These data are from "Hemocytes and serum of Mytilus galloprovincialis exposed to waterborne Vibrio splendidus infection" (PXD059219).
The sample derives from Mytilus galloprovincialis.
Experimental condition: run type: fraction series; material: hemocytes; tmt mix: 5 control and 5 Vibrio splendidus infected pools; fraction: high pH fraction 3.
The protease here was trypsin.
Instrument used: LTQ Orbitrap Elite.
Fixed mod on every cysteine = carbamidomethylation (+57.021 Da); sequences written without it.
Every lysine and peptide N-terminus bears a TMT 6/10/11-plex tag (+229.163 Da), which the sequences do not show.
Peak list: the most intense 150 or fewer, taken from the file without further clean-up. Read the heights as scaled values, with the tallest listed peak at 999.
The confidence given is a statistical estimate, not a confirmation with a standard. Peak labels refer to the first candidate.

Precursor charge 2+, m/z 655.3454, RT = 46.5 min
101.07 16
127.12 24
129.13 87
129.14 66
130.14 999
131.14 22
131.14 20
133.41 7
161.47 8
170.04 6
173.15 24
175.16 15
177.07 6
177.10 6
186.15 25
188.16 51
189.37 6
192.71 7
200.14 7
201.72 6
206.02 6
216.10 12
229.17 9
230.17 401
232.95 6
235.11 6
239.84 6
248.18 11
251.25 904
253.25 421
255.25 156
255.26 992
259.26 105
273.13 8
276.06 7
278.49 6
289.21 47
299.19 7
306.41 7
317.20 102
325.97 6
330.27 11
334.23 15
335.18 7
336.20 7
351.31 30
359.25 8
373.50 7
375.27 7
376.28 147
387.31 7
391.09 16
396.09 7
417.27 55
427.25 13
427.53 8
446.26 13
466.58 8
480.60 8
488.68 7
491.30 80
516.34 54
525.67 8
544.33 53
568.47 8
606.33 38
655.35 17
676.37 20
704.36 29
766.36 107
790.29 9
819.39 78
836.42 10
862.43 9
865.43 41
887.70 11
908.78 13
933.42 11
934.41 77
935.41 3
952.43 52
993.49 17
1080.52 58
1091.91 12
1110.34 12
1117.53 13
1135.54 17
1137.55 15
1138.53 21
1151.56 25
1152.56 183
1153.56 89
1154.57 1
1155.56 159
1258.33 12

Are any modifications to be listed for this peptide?
No modifications to list.

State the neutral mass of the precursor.
1308.676 Da, obtained as 2 × (m/z − 1.00728).

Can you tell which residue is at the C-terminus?
That is lysine (K).

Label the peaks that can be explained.
101.07 immonium Q | 127.12 tag reporter | 129.13 tag reporter | 129.14 tag reporter | 130.14 tag reporter | 131.14 tag reporter | 131.14 tag reporter | 230.17 tag ion | 289.21 a1 | 317.20 b1 | 359.25 y1-NH3 | 376.28 y1 | 417.27 a2 | 427.25 b2-H2O | 491.30 y2 | 516.34 a3 | 544.33 b3 | 606.33 y3 | 655.35 precursor²⁺ | 676.37 a4 | 704.36 b4 | 766.36 y4 | 819.39 b5 | 865.43 y5 | 934.41 b6 | 935.41 b6 M+1 | 993.49 y6

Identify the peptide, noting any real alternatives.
{"SQVCDDK": "99%"}

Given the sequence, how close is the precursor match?
Error in ppm: +1.0 (calculated m/z 655.3447).